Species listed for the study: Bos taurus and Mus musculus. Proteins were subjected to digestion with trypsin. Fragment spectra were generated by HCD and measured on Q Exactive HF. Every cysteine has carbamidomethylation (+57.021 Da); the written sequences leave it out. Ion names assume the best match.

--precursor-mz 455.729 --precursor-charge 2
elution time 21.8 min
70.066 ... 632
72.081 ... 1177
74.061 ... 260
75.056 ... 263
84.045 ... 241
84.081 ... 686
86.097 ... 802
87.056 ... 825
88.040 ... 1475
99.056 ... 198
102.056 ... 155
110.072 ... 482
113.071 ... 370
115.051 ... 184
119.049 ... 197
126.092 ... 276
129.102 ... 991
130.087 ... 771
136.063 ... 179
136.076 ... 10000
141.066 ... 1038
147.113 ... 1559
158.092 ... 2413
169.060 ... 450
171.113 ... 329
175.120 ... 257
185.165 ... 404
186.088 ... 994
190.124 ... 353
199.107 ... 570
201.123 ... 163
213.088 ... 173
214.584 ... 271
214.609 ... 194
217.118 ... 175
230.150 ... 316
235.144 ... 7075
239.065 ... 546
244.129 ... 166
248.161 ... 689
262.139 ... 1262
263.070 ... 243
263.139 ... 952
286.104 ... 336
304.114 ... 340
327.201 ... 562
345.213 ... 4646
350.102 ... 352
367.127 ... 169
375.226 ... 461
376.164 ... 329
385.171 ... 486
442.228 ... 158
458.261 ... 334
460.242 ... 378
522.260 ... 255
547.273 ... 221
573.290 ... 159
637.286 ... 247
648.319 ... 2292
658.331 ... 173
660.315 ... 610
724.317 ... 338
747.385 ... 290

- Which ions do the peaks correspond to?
  147.113  y1
248.161  y2
345.213  y3
460.242  y4
547.273  y5
648.319  y6
747.385  y7
263.139  b2
129.102  y1-H2O
130.087  y1-NH3
230.150  y2-H2O
327.201  y3-H2O
442.228  y4-H2O
235.144  a2
171.113  int PT-CO
199.107  int PT
201.123  int VT
213.088  int DP
286.104  int TSD-H2O
304.114  int TSD
70.066  imm. P
72.081  imm. V
74.061  imm. T
84.081  imm. K-NH3
88.040  imm. D
136.076  imm. Y

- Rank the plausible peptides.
  YVTSDPTK
Estimated probability: 99%
Probably mixed in: NASDM[Oxidation]IDK (2+), giving b2 186.088, y2 262.139, y3 375.226, y4 522.260, y5 637.286, y6 724.317